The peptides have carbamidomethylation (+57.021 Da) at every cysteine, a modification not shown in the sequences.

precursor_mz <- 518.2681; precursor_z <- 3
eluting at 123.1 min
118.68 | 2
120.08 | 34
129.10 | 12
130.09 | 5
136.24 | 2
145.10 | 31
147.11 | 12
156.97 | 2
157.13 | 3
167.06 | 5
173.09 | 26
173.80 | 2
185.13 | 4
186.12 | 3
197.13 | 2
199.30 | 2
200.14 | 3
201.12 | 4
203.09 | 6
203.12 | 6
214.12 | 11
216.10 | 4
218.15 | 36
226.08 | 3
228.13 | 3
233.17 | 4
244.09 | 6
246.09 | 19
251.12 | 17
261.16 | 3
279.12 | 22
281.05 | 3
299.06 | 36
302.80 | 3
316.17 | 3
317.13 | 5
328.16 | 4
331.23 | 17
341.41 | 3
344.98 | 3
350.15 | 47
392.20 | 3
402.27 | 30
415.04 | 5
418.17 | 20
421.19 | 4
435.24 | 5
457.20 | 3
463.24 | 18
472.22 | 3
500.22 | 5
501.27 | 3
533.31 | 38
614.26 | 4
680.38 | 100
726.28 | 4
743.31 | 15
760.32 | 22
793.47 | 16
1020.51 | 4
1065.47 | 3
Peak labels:
y1	147.11
y2	218.15
y3	331.23
y4	402.27
y5	533.31
y6	680.38
y7	793.47
b2	173.09
b4	418.17
b7	760.32
y1-H2O	129.10
y1-NH3	130.09
y2-H2O	200.14
y2-NH3	201.12
b5-NH3	500.22
b6-NH3	614.26
b7-NH3	743.31
a2	145.10
int. AI-CO	157.13
int. AI	185.13
int. NV-CO	186.12
int. AM	203.09
int. NV	214.12
int. NE-CO	216.10
int. NE-H2O	226.08
int. IF-CO	233.17
int. NE	244.09
int. MN	246.09
int. FM-CO	251.12
int. IF	261.16
int. FM	279.12
int. MAI	316.17
int. AMN	317.13
int. NVN	328.16
int. FMA	350.15
int. IFM	392.20
int. NVNE	457.20
int. IFMA	463.24
imm. F	120.08
Call: TAMNVNEIFMAIAK
Assignment confidence: 99%
Mods: none | Formula: C68H113N17O20S2 | Calculated mass: 1551.7789 Da | Mass error: +2.3 ppm | Explained intensity: 86% | Cleavages seen: 9 of 13 | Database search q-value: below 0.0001 | Protein match: Ras-related protein Rab-5C (Rab5c, P35278)

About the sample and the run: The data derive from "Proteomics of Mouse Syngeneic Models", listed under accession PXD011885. The specimen is from Mus musculus. Conditions of this sample: strain: LLCsr; tumor type: lung cancer; extract: membrane-enriched fraction. The peptides come from proteins digested with trypsin. Spectra were acquired by HCD fragmentation; the instrument was Q Exactive.